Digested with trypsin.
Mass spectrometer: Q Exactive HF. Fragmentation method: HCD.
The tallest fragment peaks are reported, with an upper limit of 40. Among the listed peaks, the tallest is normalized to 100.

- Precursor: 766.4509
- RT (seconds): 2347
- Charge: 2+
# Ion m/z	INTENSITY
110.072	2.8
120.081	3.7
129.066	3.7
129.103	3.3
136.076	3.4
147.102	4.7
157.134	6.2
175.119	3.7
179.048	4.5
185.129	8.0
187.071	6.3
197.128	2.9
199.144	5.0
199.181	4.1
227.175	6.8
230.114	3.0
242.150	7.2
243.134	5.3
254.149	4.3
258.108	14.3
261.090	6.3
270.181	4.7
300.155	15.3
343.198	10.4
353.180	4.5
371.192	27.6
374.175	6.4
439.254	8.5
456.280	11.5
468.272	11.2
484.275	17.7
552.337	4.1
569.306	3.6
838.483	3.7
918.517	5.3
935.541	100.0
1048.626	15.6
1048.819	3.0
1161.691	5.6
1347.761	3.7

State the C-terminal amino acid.
It is arginine (R).

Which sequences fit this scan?
IAGELLPGVIHVSAR
ID confidence: high, 99%

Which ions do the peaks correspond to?
110.072 = imm(H) | 129.066 = int. AG | 157.134 = a2 | 175.119 = y1 | 185.129 = b2 | 187.071 = int. GE | 199.181 = int. LL-28 | 227.175 = int. LL | 242.150 = b3 | 243.134 = int. EL | 254.149 = int. PGV | 258.108 = int. AGE | 270.181 = int. GVI | 300.155 = int. GEL | 343.198 = a4 | 353.180 = b4-18 | 371.192 = b4 | 456.280 = a5 | 468.272 = y9^2 | 484.275 = b5 | 569.306 = y5 | 838.483 = y8 | 918.517 = y9-17 | 935.541 = y9 | 1048.626 = y10 | 1161.691 = y11 | 1347.761 = y13